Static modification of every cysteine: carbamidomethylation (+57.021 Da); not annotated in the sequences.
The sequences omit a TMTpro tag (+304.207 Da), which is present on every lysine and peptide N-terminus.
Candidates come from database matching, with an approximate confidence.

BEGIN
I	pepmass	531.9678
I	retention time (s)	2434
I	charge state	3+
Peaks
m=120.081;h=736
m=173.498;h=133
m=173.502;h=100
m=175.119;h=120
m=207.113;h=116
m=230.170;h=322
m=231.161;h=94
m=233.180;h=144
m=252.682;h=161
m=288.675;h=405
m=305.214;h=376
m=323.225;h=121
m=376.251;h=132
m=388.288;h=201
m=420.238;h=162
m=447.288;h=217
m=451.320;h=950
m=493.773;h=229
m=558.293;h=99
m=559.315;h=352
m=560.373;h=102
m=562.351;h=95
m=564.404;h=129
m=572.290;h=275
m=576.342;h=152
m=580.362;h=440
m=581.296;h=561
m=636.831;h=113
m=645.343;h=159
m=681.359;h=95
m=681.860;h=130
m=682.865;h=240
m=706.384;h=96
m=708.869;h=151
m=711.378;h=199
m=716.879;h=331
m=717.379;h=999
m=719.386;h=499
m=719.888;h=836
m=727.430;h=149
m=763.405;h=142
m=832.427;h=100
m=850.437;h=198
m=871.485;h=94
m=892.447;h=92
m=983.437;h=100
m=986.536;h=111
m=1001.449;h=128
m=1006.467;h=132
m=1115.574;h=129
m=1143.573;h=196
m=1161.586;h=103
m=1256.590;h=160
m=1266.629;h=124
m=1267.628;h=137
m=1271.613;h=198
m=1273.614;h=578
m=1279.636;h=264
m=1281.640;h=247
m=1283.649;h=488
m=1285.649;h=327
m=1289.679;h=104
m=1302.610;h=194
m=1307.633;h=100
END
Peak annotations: y1 +K = 451.320, y2 +E = 580.362, y3 +F = 727.430, y5 +GS = 871.485, b1++ +R = 231.161, b2 +D = 576.342, b2++ = 288.675, b7 = 1143.573, b7++ = 572.290, y2-H2O = 562.351, y7-H2O = 1115.574, y7-H2O++ = 558.293, b2-NH3 = 559.315, b3-NH3 = 706.384, b4-NH3 = 763.405, b5-NH3 = 850.437, immonium F = 120.081, cleaved tag = 305.214
Ranking:
#1 RDFGSFEK, probability 99%
PTMs: only the fixed ones; Calculated monoisotopic mass: 1592.8808 Da; Share of listed intensity explained: 32%; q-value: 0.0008

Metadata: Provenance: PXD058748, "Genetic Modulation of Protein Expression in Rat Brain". The sample analysed here came from Rattus norvegicus. Sample details: material: whole brain. Cleaved with trypsin. The instrument in this experiment was Orbitrap Fusion; ions were fragmented by HCD.